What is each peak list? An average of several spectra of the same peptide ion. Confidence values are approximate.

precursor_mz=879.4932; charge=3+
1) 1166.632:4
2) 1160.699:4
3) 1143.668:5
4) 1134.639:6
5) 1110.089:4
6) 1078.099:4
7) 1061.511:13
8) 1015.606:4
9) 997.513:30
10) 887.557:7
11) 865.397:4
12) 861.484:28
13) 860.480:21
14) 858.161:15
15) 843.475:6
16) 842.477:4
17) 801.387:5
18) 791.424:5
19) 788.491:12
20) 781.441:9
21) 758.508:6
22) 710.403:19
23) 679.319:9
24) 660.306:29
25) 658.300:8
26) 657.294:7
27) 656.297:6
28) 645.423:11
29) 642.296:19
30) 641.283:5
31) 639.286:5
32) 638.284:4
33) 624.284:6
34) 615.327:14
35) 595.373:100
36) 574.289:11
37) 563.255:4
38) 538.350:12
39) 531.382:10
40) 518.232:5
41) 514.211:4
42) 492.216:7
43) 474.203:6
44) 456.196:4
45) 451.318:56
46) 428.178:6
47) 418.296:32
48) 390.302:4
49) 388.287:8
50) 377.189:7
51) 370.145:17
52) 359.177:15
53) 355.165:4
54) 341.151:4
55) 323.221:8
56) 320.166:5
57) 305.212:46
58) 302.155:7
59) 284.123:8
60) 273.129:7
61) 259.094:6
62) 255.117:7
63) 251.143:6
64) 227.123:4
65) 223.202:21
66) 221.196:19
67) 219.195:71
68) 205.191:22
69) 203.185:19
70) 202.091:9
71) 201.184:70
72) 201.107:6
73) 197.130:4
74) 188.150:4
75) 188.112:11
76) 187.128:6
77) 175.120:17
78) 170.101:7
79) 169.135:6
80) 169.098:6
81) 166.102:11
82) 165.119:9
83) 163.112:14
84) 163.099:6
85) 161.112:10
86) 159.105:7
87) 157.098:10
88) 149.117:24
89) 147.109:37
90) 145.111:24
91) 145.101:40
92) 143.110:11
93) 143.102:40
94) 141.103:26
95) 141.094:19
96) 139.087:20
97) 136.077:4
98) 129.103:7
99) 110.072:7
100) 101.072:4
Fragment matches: cleaved tag = 305.21, b1 = 418.30, y10-CH4SO = 997.51, y1 = 175.12, prec-CH4SO^3+ = 858.16, y6-CH4SO = 615.33, y10 = 1061.51, b9^2+ = 788.49, b3 = 645.42, b2 = 531.38, y6 = 679.32, b5 = 887.56, b4 = 758.51, y8-CH4SO = 801.39, b8 = 1143.67, imm. Q = 101.07, a1 = 390.30, y18^2+ = 1110.09, b6 = 1015.61, y8 = 865.40, y18-CH4SO^2+ = 1078.10
Call: [iTRAQ8plex]-LLNLEQAGK[iTRAQ8plex]PVADAASM[Oxidation]QR [0.90]
Mods: an iTRAQ 8-plex tag on the N-terminus, an iTRAQ 8-plex tag on K9 and oxidation on M17
Formula: C99[13C]14H194N32[15N]2O35S
Intensity explained: 18%
From protein: Outer membrane protein assembly factor BamC (bamC, P0A903)
Species: Escherichia coli

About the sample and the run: The biological material was derived from Escherichia coli. The method of fragmentation was HCD.